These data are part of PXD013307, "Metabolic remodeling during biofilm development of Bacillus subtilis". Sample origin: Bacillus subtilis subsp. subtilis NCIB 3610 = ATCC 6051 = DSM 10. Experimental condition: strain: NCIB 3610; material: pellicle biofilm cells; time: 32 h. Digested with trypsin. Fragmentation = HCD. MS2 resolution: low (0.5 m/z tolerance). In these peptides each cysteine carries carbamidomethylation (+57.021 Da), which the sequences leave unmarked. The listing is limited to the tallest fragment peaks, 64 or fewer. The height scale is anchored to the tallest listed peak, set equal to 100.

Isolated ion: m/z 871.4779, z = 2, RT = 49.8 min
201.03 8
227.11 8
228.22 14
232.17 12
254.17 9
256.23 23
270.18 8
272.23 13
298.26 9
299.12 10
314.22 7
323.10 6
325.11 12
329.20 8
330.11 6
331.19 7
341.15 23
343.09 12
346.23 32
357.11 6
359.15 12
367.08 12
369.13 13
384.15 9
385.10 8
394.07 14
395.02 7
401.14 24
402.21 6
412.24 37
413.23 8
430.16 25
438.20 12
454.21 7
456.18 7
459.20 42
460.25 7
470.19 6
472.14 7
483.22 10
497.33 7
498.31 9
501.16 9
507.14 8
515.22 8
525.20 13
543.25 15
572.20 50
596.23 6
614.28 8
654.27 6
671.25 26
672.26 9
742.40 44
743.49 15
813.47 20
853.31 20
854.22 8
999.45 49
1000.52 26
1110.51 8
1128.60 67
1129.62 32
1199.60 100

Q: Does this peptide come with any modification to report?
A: None to report.

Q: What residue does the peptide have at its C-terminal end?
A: Arginine [R].

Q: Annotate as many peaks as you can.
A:
1199.60 y12
1128.60 y11
572.20 y5
999.45 y10
742.40 y7
459.20 y4
412.24 b5-H2O
346.23 y3
1129.62 y11 M+1
671.25 y6
430.16 b5
256.23 b3
813.47 y8
543.25 b6
228.22 a3
525.20 b6-H2O
343.09 b4
232.17 y2
325.11 b4-H2O
672.26 y6 M+1
329.20 y3-NH3
614.28 b7
413.23 b5-H2O M+1
515.22 a6
1110.51 y11-H2O
460.25 y4 M+1
596.23 b7-H2O
654.27 y6-NH3

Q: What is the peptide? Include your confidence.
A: AIASSLAEEGAAVIINGR - almost certain

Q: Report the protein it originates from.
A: Uncharacterized oxidoreductase YvaG (yvaG, O32229), residues 22 to 39.

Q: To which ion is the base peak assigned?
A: m/z 1199.60 is labelled y12, which refers to the last 12 residues (AEEGAAVIINGR), charge 1+.

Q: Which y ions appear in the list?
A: y2, y3, y4, y5, y6, y7, y8, y10, y11 and y12.